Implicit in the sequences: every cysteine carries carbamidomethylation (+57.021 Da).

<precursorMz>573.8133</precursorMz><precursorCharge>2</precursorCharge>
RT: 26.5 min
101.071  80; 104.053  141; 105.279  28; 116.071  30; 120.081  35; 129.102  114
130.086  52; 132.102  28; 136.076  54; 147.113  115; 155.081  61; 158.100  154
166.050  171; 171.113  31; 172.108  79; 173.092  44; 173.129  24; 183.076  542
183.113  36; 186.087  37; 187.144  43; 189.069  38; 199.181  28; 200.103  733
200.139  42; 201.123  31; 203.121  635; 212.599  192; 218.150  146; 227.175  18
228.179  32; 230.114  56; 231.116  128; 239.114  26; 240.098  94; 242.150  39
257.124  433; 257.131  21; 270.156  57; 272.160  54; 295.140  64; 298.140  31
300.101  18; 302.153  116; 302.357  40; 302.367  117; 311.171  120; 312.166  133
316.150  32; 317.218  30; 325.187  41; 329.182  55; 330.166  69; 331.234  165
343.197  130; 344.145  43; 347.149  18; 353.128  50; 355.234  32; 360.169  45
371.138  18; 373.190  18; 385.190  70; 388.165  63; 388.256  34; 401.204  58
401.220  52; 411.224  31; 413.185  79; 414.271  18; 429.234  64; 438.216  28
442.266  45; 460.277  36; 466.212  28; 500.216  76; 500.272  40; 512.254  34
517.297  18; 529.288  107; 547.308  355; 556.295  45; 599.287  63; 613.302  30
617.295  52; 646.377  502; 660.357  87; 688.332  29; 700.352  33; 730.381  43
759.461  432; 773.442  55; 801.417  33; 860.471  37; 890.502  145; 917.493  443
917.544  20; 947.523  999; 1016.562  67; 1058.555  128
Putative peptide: AQGMIVSELAK - 99%
Elemental formula: C49H87N13O16S; Calculated monoisotopic mass: 1145.6114 Da; Cleavages seen: 9 of 10; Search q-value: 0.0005; Source protein: D-alanyl-D-alanine carboxypeptidase (dacB, A0A128MI71); Protein positions: 257-267; Observed mass: 1145.612 Da; Termini: one end was not made by the enzyme
What each peak is: 147.113 y1; 218.150 y2; 331.234 y3; 460.277 y4; 547.308 y5; 646.377 y6; 759.461 y7; 890.502 y8; 947.523 y9; 200.103 b2; 257.124 b3; 388.165 b4; 129.102 y1-H2O; 130.086 y1-NH3; 200.139 y2-H2O; 201.123 y2-NH3; 442.266 y4-H2O; 1058.555 y10-NH3; 183.076 b2-NH3; 239.114 b3-H2O; 240.098 b3-NH3; 371.138 b4-NH3; 172.108 a2; 360.169 a4; 186.087 int(QG); 189.069 int(GM); 298.140 int(VSE-H2O); 302.153 int(GMI); 316.150 int(VSE); 330.166 int(SEL); 401.204 int(SELA); 401.220 int(GMIV); 429.234 int(IVSE); 101.071 imm(Q); 104.053 imm(M)

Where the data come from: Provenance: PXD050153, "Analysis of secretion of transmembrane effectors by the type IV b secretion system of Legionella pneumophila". Source species: Legionella pneumophila. Proteolytic enzyme: trypsin. Fragmentation was carried out by HCD, with Q Exactive as the instrument.